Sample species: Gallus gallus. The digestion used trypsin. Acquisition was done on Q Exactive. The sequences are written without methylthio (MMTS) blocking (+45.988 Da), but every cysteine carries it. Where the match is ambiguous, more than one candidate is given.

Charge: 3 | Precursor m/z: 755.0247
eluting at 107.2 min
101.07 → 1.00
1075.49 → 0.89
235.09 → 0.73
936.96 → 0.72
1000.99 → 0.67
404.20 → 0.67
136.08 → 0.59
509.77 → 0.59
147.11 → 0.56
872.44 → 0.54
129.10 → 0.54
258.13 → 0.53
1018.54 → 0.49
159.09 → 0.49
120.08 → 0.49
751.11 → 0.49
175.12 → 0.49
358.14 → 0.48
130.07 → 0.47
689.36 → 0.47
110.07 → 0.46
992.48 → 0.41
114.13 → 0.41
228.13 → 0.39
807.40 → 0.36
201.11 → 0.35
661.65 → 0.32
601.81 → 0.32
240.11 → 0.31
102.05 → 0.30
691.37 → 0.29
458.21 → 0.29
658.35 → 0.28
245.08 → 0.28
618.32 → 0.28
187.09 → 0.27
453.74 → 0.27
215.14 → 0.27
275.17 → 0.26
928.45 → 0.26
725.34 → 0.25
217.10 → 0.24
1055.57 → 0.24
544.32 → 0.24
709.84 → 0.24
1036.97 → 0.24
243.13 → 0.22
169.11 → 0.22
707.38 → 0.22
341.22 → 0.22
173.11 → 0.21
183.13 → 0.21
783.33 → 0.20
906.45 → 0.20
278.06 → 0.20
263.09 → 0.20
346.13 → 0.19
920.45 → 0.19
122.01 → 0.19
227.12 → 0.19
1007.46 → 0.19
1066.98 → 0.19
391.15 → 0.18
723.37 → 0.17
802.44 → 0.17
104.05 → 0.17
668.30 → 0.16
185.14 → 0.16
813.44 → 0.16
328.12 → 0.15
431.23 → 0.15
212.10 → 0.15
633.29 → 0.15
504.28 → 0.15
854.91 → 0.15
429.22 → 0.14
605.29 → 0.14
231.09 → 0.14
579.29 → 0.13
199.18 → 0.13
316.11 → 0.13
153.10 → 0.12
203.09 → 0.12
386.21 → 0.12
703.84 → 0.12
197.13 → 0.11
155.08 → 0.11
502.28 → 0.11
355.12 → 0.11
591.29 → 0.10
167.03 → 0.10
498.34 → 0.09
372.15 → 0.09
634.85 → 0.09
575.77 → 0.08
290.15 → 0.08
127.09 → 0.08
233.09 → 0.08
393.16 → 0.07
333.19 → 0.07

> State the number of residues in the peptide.
18 residues in total.

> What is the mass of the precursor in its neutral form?
The m/z less the proton mass (1.00728), all multiplied by 3, is 2262.052 Da.

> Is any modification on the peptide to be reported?
No, none.

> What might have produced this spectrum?
LCQENQWLRDELANTQQK - very high

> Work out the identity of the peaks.
101.07 (imm Q); 129.10 (y1-H2O); 147.11 (y1); 159.09 (imm W); 235.09 (a2); 245.08 (b2-H2O); 263.09 (b2); 275.17 (y2); 372.15 (QEN internal); 386.21 (y3-NH3); 391.15 (b3); 504.28 (y4); 601.81 (y10++); 618.32 (y5); 658.35 (y11++); 689.36 (y6); 802.44 (y7); 872.44 (y14++); 928.45 (y15-NH3++); 936.96 (y15++); 992.48 (y16-NH3++); 1000.99 (y16++); 1066.98 (y17-NH3++); 1075.49 (y17++)

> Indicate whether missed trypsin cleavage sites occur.
1, after R9.

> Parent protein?
Kinesin light chain (KLC2, A0A8V0Z790), residues 109 to 126 (not unique: other genes encoding it, 2).

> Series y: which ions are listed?
y1, y2, y4, y5, y6, y7, y10, y11, y14, y15, y16 and y17.